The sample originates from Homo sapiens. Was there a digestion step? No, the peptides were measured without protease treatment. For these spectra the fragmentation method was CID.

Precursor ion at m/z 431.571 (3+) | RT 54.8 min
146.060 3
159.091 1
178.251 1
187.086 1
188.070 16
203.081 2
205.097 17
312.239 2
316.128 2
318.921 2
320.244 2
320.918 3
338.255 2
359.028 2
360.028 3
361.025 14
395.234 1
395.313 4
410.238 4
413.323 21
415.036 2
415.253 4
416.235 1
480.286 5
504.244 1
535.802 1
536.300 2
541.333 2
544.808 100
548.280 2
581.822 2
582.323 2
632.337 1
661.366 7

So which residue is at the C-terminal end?
W, that is, tryptophan.

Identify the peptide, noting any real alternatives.
KQYQIKGLEW
ID confidence: 0.99

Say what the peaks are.
159.091 [imm W]; 187.086 [y1-H2O]; 205.097 [y1]; 316.128 [y2-H2O]; 395.234 [b6^2]; 480.286 [b8^2]; 504.244 [y4]; 535.802 [b9-H2O^2]; 536.300 [b9-NH3^2]; 544.808 [b9^2]; 548.280 [b4]; 632.337 [y5]; 661.366 [b5]

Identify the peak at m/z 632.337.
m/z 632.337 corresponds to y5, i.e. the last 5 residues (KGLEW), charge 1+.

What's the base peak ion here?
Assignment for m/z 544.808: b9^2, i.e. the first 9 residues (KQYQIKGLE), charge 2+.